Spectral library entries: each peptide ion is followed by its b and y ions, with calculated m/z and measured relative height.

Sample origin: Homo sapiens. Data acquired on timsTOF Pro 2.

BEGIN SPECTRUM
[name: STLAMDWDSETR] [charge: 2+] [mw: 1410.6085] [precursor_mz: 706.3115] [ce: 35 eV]
m/z          I (%)        ion
276.167      57           y2
302.171      13           b3
373.208      100          b4
405.209      71           y3
492.241      53           y4
504.249      65           b5
607.268      51           y5
619.276      33           b6
793.348      95           y6
908.374      88           y7
920.382      32           b8
1039.415     67           y8
1110.452     61           y9
END SPECTRUM

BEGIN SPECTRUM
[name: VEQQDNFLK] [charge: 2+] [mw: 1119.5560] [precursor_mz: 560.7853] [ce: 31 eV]
m/z          I (%)        ion
407.265      41           y3
485.235      85           b4
521.308      83           y4
636.335      100          y5
764.394      44           y6
892.452      22           y7
1021.495     17           y8
END SPECTRUM

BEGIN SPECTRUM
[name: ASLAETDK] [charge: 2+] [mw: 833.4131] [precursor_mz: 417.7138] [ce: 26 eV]
m/z          I (%)        ion
262.140      16           y2
272.160      11           b3
343.198      5            b4
363.187      9            y3
492.230      19           y4
563.267      100          y5
676.351      46           y6
763.383      15           y7
END SPECTRUM

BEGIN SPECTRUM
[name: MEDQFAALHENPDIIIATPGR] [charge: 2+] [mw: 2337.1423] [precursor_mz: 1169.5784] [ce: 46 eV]
m/z          I (%)        ion
329.193      20           y3
430.241      77           y4
501.278      100          y5
614.362      36           y6
793.319      36           b7
906.403      23           b8
1166.653     18           y11
END SPECTRUM

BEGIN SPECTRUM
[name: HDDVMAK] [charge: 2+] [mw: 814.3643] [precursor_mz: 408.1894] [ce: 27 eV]
m/z          I (%)        ion
218.150      49           y2
253.093      26           b2
349.190      14           y3
368.120      82           b3
448.259      30           y4
467.188      100          b4
563.286      7            y5
598.229      82           b5
669.266      25           b6
678.313      63           y6
END SPECTRUM

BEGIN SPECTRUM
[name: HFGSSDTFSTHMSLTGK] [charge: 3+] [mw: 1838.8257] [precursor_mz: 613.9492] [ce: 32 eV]
m/z          I (%)        ion
285.135      43           b2
305.182      25           y3
437.726      37           y8++
483.701      100          b9++
602.755      42           b11++
631.247      38           b6
636.339      43           y6
662.814      52           y12++
668.275      47           b12++
732.295      36           b7
773.397      25           y7
778.357      16           y15++
851.891      29           y16++
874.445      41           y8
879.363      42           b8
END SPECTRUM

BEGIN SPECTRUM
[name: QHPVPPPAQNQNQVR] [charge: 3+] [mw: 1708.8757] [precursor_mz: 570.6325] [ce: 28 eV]
m/z          I (%)        ion
266.125      12           b2
280.153      57           b5++
328.679      69           b6++
363.178      46           b3
377.206      62           b7++
379.699      100          y6++
412.724      58           b8++
443.728      11           y7++
462.246      97           b4
476.754      47           b9++
516.289      41           y4
527.773      47           y9++
559.299      54           b5
576.299      29           y10++
597.804      53           b11++
624.826      46           y11++
644.347      58           y5
654.826      66           b12++
656.352      12           b6
718.855      40           b13++
753.404      10           b7
758.390      76           y6
768.389      37           b14++
824.441      49           b8
886.449      49           y7
952.500      31           b9
957.486      29           y8
1054.539     21           y9
END SPECTRUM

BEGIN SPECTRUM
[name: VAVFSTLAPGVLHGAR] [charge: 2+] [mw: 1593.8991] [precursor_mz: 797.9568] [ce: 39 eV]
m/z          I (%)        ion
270.181      24           b3
417.250      24           b4
440.236      25           y4
504.282      70           b5
553.320      44           y5
605.329      49           b6
709.410      9            y7
718.413      10           b7
789.451      68           b8
806.463      100          y8
877.500      65           y9
990.584      25           y10
1042.593     40           b11
1091.632     20           y11
1178.664     10           y12
1325.732     33           y13
END SPECTRUM

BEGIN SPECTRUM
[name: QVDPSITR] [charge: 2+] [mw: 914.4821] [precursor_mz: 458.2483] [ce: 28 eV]
m/z          I (%)        ion
276.167      10           y2
389.251      19           y3
440.214      6            b4
476.283      29           y4
573.336      79           y5
688.362      100          y6
787.431      26           y7
END SPECTRUM

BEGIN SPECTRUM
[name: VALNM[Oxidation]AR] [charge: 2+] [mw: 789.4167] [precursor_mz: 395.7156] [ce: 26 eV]
m/z          I (%)        ion
246.156      20           y2
393.191      70           y3
507.234      72           y4
620.318      14           y5
691.356      100          y6
END SPECTRUM

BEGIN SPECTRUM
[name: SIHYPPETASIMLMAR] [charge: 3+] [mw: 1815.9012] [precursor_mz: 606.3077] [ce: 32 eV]
m/z          I (%)        ion
246.156      9            y2
299.653      11           b5++
311.164      13           y5++
338.182      19           b3
348.179      10           b6++
367.706      9            y6++
377.197      24           y3
412.701      12           b7++
463.224      10           b8++
490.281      32           y4
498.743      13           b9++
501.246      20           b4
542.259      18           b10++
598.298      9            b5
621.321      100          y5
658.839      12           y12++
695.351      3            b6
734.405      36           y6
821.437      38           y7
824.394      7            b7
892.474      5            y8
925.441      9            b8
993.522      3            y9
996.479      11           b9
1083.510     7            b10
1196.595     5            b11
1327.635     2            b12
END SPECTRUM

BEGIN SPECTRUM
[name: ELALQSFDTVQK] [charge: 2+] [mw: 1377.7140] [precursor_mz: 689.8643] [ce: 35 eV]
m/z          I (%)        ion
243.134      87           b2
275.171      21           y2
314.171      100          b3
374.240      37           y3
427.255      53           b4
475.287      38           y4
555.314      62           b5
590.314      52           y5
642.346      46           b6
737.383      39           y6
789.414      21           b7
824.415      88           y7
904.441      10           b8
952.473      72           y8
1065.557     60           y9
1136.595     19           y10
END SPECTRUM

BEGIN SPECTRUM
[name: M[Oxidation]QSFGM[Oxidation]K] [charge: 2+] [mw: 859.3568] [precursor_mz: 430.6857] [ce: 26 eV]
m/z          I (%)        ion
351.170      28           y3
363.133      100          b3
498.238      62           y4
567.223      62           b5
585.270      31           y5
END SPECTRUM

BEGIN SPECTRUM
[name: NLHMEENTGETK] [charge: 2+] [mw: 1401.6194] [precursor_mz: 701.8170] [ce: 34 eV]
m/z          I (%)        ion
365.193      52           b3
434.225      100          y4
496.234      26           b4
535.272      26           y5
778.358      71           y7
907.400      26           y8
1038.441     31           y9
1175.500     55           y10
END SPECTRUM